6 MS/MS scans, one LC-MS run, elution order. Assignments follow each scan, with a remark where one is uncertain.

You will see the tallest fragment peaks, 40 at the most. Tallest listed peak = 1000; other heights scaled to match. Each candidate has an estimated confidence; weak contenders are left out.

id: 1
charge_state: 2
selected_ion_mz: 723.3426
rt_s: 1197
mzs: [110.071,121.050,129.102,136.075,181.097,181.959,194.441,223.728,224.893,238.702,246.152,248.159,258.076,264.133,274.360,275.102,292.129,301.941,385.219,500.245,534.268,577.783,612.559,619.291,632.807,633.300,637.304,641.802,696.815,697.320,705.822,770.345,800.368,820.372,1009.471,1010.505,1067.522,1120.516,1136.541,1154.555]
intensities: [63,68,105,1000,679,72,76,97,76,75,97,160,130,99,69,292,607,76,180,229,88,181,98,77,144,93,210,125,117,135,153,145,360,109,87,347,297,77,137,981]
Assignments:
248.159 y2
385.219 y3
500.245 y4
637.304 y5
800.368 y6
1010.505 y8
1067.522 y9
534.268 y9^2
1154.555 y10
577.783 y10^2
292.129 b2
129.102 y1-18
619.291 y5-18
1136.541 y10-18
632.807 y11-18^2
633.300 y11-17^2
275.102 b2-17
264.133 a2
110.071 immonium H
136.075 immonium Y
Top candidate: YQSGPIYHDHTK
Assignment confidence: 0.99
Share of listed intensity explained: 69%

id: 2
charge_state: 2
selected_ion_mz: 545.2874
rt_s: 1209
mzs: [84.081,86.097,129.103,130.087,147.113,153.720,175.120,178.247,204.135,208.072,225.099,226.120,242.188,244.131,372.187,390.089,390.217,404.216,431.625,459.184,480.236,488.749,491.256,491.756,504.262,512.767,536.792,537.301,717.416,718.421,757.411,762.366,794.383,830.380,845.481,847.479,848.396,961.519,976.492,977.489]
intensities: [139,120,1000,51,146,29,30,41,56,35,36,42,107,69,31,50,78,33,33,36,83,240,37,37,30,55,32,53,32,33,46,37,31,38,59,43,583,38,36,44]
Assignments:
147.113 y1
204.135 y2
390.217 y3
504.262 y4
848.396 y7
976.492 y8
488.749 y8^2
242.188 b2
129.103 y1-18
130.087 y1-17
830.380 y7-18
480.236 y8-17^2
459.184 int SEQN
84.081 immonium K-17
86.097 immonium L/I
977.489 y8 iso1
Top candidate: IKSEQNWGK
Assignment confidence: 0.99
Share of listed intensity explained: 74%
Probable second peptide in the scan: DKQTVLEQK [z=2] - b2 244.131, b3 372.187, y3 404.216, y6 717.416, y7 845.481

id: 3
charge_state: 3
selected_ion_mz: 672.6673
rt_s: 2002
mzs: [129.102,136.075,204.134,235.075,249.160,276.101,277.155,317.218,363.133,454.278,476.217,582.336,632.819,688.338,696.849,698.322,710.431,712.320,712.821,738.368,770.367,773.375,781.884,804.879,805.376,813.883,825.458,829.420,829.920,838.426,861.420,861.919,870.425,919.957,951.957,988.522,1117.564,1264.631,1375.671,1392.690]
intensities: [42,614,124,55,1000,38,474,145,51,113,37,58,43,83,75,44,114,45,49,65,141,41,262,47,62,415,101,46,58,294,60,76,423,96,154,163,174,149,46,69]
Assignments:
204.134 y2
317.218 y3
454.278 y4
582.336 y5
710.431 y6
825.458 y7
988.522 y8
1117.564 y9
1264.631 y10
632.819 y10^2
1392.690 y11
696.849 y11^2
770.367 y12^2
813.883 y13^2
870.425 y14^2
951.957 y15^2
277.155 b2
129.102 y1-18
1375.671 y11-17
688.338 y11-17^2
738.368 y12-64^2
781.884 y13-64^2
804.879 y13-18^2
805.376 y13-17^2
838.426 y14-64^2
861.420 y14-18^2
861.919 y14-17^2
919.957 y15-64^2
249.160 a2
235.075 int SM[Oxidation]
276.101 int M[Oxidation]Q
363.133 int SM[Oxidation]Q
476.217 int LSM[Oxidation]Q
136.075 immonium Y
Top candidate: LYLSM[Oxidation]QFEYDKQHLGK
Assignment confidence: 0.99
Share of listed intensity explained: 95%

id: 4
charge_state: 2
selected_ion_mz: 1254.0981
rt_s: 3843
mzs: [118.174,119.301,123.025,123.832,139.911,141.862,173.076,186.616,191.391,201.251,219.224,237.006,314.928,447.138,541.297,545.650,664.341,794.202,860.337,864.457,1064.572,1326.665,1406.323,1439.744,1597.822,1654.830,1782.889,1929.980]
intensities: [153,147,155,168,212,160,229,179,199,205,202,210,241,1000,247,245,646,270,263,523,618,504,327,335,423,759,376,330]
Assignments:
664.341 y5
864.457 y7
1064.572 y9
1326.665 y11
1439.744 y12
1597.822 y14
1654.830 y15
1782.889 y16
1929.980 y17
447.138 b4-18
Top candidate: EMGM[Oxidation]IFQGSALFDSLTVFENVR
Assignment confidence: 0.60
Also possible: EM[Oxidation]GMIFQGSALFDSLTVFENVR - 0.30

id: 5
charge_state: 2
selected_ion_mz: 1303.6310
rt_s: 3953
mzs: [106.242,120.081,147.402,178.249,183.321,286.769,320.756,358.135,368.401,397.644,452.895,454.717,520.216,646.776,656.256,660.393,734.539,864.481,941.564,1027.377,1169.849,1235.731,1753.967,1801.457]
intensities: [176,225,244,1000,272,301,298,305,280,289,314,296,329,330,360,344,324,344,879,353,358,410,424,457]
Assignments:
660.393 y6
941.564 y9
358.135 b3
656.256 b6-17
120.081 immonium F
Top candidate: NNETDVYVSGYEFFPALLAEISK
Assignment confidence: 0.60
Also possible: something else - 0.40

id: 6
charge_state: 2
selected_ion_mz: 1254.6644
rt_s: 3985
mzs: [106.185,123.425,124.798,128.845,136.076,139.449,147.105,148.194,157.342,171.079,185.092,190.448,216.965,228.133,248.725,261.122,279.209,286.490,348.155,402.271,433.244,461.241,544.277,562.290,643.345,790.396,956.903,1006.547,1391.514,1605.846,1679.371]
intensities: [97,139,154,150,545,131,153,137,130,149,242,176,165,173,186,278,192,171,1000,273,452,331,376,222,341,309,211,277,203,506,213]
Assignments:
402.271 y4
1006.547 y9
1605.846 y15
185.092 b2
348.155 b3
461.241 b4
562.290 b5
790.396 b7
544.277 b5-18
643.345 b6-18
433.244 a4
228.133 int NL
261.122 int PY
136.076 immonium Y
Top candidate: SPYITVEIGSIDNLETFLNAAIK
Assignment confidence: 0.90
Share of listed intensity explained: 66%

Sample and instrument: The sample was taken from Prevotella intermedia ATCC 25611 = DSM 20706. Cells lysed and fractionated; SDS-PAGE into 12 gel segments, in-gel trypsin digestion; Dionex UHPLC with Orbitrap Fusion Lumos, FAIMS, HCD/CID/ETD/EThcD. Conditions of this sample: strain: ATCC 25611. The proteins were cleaved with trypsin. Mass spectrometer: Orbitrap Fusion Lumos.